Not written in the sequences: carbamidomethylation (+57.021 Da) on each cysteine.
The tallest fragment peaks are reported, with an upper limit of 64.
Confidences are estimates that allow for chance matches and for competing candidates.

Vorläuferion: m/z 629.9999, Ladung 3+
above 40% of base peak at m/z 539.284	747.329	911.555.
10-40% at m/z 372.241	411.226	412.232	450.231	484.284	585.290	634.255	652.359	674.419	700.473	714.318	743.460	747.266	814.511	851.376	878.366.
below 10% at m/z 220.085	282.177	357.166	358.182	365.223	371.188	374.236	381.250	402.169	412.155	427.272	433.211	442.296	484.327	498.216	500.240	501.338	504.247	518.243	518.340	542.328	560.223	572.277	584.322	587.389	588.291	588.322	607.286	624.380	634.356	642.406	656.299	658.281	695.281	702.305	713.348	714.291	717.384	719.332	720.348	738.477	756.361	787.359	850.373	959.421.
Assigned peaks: y_4 501.338 | y_6 +LE 743.460 | y_6++ 372.241 | y_7 +A 814.511 | y_8 +P 911.555 | b_4 433.211 | b_8 747.329 | b_9 +M 878.366 | b_7-H2O 658.281 | b_10-H2O 959.421 | a_8 719.332 | a_9 850.373 | internal VPAL 381.250 | internal PALE 411.226 | internal PALEQ 539.284
Call: FGLDGGEAMVPALEQIIK (0.90)
PTMs: none; Formula: C85H138N20O26S; Calculated monoisotopic mass: 1886.9812 Da; Precursor error: -1.8 ppm; Matched intensity: 44%; Bonds covered: 7 of 17; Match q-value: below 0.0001; Protein match: 2-oxoglutarate dehydrogenase E1 component (sucA, A0A0H3C4B5); Protein positions: 260-277; Taxon: Caulobacter vibrioides; Precursor neutral mass: 1886.978 Da; Order not shown by the fragments: F1-D4, G5-A8, L13-E14, Q15-K18

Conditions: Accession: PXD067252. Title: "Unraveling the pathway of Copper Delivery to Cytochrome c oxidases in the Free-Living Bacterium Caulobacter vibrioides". Species: Caulobacter vibrioides NA1000. The study examines how Caulobacter vibrioides delivers copper to its aa3-type and cbb3-type cytochrome c oxidases, including the roles of the FixI ATPase, the PccA chaperone, CtaG and the outer membrane receptor TccA. Label-free proteomics compared whole-cell proteomes of wild type and Cu-trafficking or oxidase mutants, and of cells grown aerobically or microaerobically in PYE medium. Digestion enzyme: trypsin. The mass spectrometer used for acquisition was timsTOF Pro.